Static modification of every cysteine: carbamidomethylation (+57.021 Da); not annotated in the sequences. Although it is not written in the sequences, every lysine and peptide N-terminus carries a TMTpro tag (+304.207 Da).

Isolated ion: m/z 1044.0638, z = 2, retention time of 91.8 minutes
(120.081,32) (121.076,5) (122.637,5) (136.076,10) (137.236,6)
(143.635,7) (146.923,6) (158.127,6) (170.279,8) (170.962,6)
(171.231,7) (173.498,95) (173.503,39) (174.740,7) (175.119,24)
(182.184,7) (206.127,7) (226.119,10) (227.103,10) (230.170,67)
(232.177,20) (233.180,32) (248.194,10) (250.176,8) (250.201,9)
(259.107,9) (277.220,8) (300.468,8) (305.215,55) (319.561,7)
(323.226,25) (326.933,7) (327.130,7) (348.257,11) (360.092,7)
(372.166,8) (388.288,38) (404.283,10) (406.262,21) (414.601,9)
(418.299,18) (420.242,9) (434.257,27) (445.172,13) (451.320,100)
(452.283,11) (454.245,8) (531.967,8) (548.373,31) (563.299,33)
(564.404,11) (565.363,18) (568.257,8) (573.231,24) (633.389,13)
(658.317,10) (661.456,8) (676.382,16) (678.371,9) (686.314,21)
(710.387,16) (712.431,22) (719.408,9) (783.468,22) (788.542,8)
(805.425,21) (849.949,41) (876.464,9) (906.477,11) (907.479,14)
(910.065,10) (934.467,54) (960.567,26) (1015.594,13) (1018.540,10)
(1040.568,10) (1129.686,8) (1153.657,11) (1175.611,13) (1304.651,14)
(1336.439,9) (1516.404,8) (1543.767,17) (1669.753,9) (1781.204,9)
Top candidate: EELEELQEAFNK (near certain)
Mass error: +2.4 ppm; Protein match: Plastin 1 (Pls1, A0A0G2QC04); Precursor neutral mass: 2086.113 Da
Labelled peaks:
120.081: imm F
305.215: intact tag
406.262: a1+
434.257: b1+
451.320: y1+
563.299: b2+
565.363: y2+
676.382: b3+
712.431: y3+
783.468: y4+
805.425: b4+
906.477: a5+
934.467: b5+
1040.568: y6+
1153.657: y7+
1175.611: b7+
1304.651: b8+

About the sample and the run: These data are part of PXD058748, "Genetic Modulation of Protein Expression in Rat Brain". The sample analysed here came from Rattus norvegicus. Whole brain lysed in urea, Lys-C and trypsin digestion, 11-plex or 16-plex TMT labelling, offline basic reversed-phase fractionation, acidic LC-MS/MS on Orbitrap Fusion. The protease used was trypsin. Fragmentation was carried out by HCD, with Orbitrap Fusion as the instrument.